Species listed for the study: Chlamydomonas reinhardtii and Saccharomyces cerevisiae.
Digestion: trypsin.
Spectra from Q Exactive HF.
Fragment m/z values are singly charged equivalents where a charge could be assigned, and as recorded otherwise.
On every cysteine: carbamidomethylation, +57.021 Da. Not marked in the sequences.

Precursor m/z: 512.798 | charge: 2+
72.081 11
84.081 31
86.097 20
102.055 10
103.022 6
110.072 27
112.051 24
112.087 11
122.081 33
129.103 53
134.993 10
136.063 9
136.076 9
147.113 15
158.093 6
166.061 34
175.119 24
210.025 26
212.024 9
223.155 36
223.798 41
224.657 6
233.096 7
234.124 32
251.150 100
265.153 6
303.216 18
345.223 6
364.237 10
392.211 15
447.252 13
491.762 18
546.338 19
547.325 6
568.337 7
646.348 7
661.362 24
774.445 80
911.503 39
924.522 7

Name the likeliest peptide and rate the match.
LHLDKDRK [very strong]

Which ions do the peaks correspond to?
147.113 (y1) | 303.216 (y2) | 546.338 (y4) | 661.362 (y5) | 774.445 (y6) | 911.503 (y7) | 251.150 (b2) | 364.237 (b3) | 129.103 (y1-H2O) | 265.153 (y4-NH3 2+) | 447.252 (y7-H2O 2+) | 223.155 (a2) | 84.081 (imm(K-NH3)) | 86.097 (imm(L/I)) | 110.072 (imm(H)) | 112.087 (imm(R-NH3))

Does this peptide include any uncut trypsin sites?
Count: 2. Location: after K5 and R7.

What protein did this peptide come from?
Large ribosomal subunit protein uL24A (RPL26A, P05743, Saccharomyces cerevisiae), residues 109 to 116 (not unique: other genes encoding it, 1).

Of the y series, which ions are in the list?
y1, y2, y4, y5, y6 and y7.